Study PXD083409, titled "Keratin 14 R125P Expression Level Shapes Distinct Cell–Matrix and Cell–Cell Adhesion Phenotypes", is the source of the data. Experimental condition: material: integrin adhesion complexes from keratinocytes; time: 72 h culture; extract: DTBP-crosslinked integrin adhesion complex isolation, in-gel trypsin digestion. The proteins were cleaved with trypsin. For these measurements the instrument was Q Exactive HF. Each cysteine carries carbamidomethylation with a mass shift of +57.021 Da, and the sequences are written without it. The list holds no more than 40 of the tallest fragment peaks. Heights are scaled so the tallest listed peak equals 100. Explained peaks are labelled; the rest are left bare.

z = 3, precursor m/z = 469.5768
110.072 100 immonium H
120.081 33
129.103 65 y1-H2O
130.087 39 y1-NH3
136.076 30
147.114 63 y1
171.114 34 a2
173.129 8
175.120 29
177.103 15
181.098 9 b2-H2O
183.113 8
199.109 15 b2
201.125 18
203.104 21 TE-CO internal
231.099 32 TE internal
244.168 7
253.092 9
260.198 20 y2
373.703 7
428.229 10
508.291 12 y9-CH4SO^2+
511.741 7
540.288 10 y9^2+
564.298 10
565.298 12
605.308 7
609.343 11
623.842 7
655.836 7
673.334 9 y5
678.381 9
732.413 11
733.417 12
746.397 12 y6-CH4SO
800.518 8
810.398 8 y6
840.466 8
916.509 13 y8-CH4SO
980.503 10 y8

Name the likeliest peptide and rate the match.
PTEVGLHEM[Oxidation]HIK
Certainty: 0.90
Could also be: PTEVGLHEMH[Oxidation]IK, 0.10
The site of the modification is ambiguous.